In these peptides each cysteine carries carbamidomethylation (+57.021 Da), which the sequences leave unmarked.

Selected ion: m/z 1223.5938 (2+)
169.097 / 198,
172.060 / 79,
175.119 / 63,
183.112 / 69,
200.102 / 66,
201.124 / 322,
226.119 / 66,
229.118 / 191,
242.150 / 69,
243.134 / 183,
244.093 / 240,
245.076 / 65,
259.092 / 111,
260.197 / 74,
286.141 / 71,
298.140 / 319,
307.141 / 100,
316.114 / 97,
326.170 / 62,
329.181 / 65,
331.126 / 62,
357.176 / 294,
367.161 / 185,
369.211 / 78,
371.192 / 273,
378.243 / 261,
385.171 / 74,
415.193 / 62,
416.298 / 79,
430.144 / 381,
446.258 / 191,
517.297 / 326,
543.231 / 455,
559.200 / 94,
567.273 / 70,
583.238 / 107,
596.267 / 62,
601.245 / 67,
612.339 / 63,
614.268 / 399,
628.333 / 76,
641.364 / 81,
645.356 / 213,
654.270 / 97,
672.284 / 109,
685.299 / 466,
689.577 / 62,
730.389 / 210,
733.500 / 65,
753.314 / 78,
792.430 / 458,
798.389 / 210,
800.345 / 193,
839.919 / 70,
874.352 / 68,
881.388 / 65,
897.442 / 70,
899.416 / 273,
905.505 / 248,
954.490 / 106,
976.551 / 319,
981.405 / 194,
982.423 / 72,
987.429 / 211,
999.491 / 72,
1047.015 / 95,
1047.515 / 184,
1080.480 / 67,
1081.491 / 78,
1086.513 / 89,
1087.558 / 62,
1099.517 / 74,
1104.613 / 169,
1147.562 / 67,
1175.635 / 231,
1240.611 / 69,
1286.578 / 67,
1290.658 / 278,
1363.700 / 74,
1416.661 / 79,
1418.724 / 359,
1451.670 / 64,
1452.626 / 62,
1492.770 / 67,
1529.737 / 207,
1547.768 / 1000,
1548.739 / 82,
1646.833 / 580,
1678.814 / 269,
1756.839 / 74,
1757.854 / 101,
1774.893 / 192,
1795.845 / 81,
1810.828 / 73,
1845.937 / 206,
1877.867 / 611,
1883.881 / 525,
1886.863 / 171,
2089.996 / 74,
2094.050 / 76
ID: DAGIDEAQVEQDAQALFQAGELK (confidence 99%)
Molecular formula: C104H164N28O40
Calculated mass: 2445.1660 Da
Bond coverage: 17 of 22
From protein: Annexin A5 (ANXA5, P08758)
Location: 164-186
Species: Homo sapiens
Neutral mass: 2445.173 Da
Stretches of unproven order: D1-G3, D5-E6, G20-E21, L22-K23
Marked peaks:
mz,ion
260.20,y2
446.26,y4
517.30,y5
645.36,y6
792.43,y7
905.51,y8
976.55,y9
1104.61,y10
1175.64,y11
1290.66,y12
1418.72,y13
1547.77,y14
1646.83,y15
1774.89,y16
1845.94,y17
2090.00,y19
244.09,b3
357.18,b4
601.25,b6
672.28,b7
800.35,b8
899.42,b9
628.33,y6-NH3
1529.74,y14-H2O
1757.85,y16-NH3
583.24,b6-H2O
654.27,b7-H2O
881.39,b9-H2O
1452.63,b14-H2O
329.18,a4
200.10,internal AQ
201.12,internal ID-CO
229.12,internal ID
242.15,internal AGI
243.13,internal EL
245.08,internal DE
286.14,internal GID
316.11,internal DEA
371.19,internal AGEL

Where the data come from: The material is from Homo sapiens. Sample details: strain: HCA2-hTert; material: primary fibroblasts; genotype: ATG7 knockout; treatment: heavy SILAC labeling (13C6 Arg, 13C6 Lys); time: 2 days of labeling; medium: SILAC MEM with 15% dialyzed FBS; setting: confluent quiescent culture. Dissociation method: HCD.